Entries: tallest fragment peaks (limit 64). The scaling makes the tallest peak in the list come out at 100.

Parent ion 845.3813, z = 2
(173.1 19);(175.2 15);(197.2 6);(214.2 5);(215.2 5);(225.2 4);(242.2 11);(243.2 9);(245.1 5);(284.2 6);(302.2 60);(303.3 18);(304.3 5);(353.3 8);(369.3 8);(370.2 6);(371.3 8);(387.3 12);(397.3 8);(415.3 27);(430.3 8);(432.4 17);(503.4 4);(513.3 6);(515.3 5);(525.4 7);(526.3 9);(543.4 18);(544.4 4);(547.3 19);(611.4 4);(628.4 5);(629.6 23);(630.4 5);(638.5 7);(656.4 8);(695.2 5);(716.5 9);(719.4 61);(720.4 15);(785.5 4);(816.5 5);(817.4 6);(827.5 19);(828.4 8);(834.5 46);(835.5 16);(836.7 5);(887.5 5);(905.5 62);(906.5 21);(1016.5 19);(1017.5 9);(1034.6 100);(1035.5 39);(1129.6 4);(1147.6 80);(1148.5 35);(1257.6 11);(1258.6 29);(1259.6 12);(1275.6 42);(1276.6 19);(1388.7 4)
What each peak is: y1 = 175.2 | y2 = 303.3 | y3 = 432.4 | y4 = 547.3 | y6 = 719.4 | y7 = 834.5 | y8 = 905.5 | y9 = 1034.6 | y10 = 1147.6 | y11 = 1275.6 | y12 = 1388.7 | y12^2+ = 695.2 | b2 = 173.1 | b3 = 302.2 | b4 = 415.3 | b5 = 543.4 | b6 = 656.4 | b7 = 785.5 | b12 = 1258.6 | y7-H2O = 816.5 | y7-NH3 = 817.4 | y8-H2O = 887.5 | y9-H2O = 1016.5 | y10-H2O = 1129.6 | y11-H2O = 1257.6 | b3-H2O = 284.2 | b4-H2O = 397.3 | b5-H2O = 525.4 | b5-NH3 = 526.3 | a4 = 387.3 | a5 = 515.3 | a6 = 628.4 | b5 isotope = 544.4 | y6 isotope = 720.4 | y7 isotope = 835.5 | y8 isotope = 906.5 | y9 isotope = 1035.5 | y10 isotope = 1148.5 | b12 isotope = 1259.6 | y11 isotope = 1276.6
Leading candidate: GDEIQIEAN[Deamidated]GDDEKR (probable)
Modified residues: deamidation on N9 | Elemental formula: C67H108N20O31 | Error: -0.5 ppm | Share of listed intensity explained: 83% | Precursor neutral mass: 1688.748 Da

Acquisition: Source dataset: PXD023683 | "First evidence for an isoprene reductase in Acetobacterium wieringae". Sample conditions: organism: enrichment culture (Acetobacterium wieringae and Comamonas sp.); material: cells; medium: H2/bicarbonate minimal medium; treatment: no isoprene; time: 10 days. The protease used was trypsin. Run on Orbitrap Fusion Lumos, fragmented with HCD. Fragments were measured at unit resolution, so match them within 0.5 m/z.